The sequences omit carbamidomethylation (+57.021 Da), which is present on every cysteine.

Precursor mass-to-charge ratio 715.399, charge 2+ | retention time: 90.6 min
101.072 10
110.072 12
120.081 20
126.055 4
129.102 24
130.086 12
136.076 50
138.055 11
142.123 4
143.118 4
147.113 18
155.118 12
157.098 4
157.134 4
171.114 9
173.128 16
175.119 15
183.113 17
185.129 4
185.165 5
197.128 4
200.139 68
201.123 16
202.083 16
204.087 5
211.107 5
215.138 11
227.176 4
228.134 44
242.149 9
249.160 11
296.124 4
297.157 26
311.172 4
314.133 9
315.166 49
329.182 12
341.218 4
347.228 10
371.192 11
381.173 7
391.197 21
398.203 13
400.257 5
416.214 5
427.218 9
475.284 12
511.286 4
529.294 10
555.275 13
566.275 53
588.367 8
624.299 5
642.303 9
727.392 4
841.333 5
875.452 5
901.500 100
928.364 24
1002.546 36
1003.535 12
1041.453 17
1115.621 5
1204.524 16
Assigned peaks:
* 101.072 = Q immonium
* 129.102 = y1-18
* 130.086 = y1-17
* 147.113 = y1
* 173.128 = a2
* 183.113 = b2-18
* 201.123 = b2
* 296.124 = int PSE-18
* 297.157 = b3-18
* 311.172 = int NLT-18
* 314.133 = int PSE
* 315.166 = b3
* 329.182 = int NLT
* 347.228 = y3
* 371.192 = int ELQ
* 416.214 = int SNLT
* 427.218 = int PSEL
* 475.284 = y4
* 511.286 = b5-18
* 529.294 = b5
* 555.275 = int PSELQ
* 588.367 = y5
* 901.500 = y8
* 1002.546 = y9
* 1115.621 = y10
Ranked matches:
1. LSNLTPSELQSLK 99%
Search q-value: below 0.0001
Residues whose order the peaks leave open: L1-S2, P6-E8, S11-L12

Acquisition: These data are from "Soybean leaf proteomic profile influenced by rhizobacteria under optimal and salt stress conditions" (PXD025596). Organism(s): Glycine max. Recorded for this sample: material: leaf; setting: growth chamber, vermiculite; time: 28 days after planting. Digested with trypsin. Source instrument: Q Exactive HF.